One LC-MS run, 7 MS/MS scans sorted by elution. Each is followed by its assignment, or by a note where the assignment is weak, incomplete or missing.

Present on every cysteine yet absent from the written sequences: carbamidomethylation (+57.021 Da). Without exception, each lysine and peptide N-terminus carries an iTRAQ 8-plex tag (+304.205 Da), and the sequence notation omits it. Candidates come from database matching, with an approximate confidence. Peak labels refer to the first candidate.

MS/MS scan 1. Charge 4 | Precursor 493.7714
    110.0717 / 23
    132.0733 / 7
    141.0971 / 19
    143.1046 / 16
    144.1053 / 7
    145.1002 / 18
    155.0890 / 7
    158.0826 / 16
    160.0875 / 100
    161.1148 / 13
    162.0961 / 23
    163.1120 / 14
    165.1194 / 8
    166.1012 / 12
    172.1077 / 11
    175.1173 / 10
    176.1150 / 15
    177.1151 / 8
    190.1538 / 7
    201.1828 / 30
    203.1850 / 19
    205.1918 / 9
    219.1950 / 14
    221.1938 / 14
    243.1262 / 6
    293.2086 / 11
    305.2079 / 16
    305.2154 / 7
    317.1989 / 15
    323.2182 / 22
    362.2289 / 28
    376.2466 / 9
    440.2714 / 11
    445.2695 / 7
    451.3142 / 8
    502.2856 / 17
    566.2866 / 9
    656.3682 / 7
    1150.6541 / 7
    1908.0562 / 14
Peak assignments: nothing assigned
Hits: unknown

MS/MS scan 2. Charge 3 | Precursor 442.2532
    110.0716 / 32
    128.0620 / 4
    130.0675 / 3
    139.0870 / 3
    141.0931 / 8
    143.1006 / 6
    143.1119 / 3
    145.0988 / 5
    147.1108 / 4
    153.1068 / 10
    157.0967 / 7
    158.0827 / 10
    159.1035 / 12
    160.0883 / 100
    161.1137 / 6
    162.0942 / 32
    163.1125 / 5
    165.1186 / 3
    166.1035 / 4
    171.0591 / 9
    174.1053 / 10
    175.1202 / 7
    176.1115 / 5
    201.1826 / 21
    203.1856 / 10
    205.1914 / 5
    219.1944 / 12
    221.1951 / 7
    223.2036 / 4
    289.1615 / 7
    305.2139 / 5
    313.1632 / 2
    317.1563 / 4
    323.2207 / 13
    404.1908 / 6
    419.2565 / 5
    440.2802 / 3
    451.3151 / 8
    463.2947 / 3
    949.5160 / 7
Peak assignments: nothing assigned
Hits: unknown

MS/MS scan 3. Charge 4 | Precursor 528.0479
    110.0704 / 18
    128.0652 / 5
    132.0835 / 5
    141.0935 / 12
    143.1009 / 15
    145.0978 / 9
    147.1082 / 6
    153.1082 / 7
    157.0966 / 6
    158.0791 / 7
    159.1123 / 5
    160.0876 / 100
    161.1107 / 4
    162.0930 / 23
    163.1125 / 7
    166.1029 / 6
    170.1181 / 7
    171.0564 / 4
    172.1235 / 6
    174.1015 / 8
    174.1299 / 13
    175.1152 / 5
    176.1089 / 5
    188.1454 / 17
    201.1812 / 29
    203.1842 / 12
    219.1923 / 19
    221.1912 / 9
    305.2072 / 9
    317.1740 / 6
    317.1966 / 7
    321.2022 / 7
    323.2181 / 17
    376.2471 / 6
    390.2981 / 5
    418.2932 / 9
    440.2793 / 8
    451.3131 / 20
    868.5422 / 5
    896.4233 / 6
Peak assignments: nothing assigned
Hits: no reliable match

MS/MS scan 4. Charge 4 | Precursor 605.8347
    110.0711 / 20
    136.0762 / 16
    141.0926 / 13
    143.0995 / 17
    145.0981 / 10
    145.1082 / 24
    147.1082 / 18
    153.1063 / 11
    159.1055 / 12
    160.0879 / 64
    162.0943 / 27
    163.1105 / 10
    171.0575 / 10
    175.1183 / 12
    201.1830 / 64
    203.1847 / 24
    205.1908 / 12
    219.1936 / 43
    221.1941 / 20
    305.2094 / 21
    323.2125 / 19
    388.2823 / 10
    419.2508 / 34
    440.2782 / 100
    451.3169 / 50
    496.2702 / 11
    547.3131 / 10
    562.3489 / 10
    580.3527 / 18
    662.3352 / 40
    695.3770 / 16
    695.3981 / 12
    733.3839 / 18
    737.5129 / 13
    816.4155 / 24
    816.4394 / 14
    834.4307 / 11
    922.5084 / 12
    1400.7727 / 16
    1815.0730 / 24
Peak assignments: nothing assigned
Hits: no reliable match

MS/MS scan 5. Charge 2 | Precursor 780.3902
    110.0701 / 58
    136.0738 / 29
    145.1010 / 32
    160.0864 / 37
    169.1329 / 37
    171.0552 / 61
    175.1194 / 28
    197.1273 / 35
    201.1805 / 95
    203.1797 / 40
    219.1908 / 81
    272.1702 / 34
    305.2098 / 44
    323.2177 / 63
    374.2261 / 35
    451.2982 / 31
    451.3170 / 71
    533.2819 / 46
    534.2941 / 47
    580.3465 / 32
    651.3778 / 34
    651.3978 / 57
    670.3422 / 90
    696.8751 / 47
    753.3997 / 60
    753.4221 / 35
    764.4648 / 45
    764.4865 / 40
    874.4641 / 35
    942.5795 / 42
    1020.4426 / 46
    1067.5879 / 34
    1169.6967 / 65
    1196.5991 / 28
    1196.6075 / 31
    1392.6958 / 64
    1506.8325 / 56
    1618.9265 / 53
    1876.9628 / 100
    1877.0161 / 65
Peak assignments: nothing assigned
Hits: unassigned

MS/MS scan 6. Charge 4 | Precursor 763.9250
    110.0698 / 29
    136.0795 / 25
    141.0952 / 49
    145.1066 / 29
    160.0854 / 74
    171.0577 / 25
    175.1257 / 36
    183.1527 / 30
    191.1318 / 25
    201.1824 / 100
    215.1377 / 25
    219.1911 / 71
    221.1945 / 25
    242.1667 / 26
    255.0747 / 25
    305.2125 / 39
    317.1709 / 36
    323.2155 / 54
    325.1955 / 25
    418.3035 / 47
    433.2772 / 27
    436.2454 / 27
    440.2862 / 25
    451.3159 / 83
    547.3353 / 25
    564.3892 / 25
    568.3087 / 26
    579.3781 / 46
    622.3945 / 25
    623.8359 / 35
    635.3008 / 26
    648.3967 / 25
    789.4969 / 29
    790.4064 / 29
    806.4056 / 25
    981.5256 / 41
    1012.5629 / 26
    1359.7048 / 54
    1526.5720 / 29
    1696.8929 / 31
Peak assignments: nothing assigned
Hits: no peptide assigned

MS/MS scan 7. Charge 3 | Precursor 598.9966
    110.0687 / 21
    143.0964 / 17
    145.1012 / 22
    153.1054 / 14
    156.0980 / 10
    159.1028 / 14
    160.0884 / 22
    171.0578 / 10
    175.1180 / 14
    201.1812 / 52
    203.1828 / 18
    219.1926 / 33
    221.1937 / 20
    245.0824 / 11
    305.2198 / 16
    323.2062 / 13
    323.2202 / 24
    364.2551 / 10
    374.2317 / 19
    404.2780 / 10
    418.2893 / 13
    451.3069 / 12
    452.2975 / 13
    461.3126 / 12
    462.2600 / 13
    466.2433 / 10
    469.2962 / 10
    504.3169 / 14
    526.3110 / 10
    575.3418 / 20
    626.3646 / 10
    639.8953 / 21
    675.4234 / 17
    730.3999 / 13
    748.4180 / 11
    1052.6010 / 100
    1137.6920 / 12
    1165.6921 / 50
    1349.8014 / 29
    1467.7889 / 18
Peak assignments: nothing assigned
Hits: no peptide assigned

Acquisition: The sample was taken from Mus musculus. Recorded for this sample: material: cultured fibroblast cells; time: 24 h treatment; medium: DMEM with 10% fetal bovine serum; mixed in run: normal NIH-3T3 and Ras-transformed NIH-3T3 cells treated with vehicle (DMSO), geldanamycin, PU-H71 or pochoxime A. Digestion: trypsin. The instrument in this experiment was TripleTOF 5600.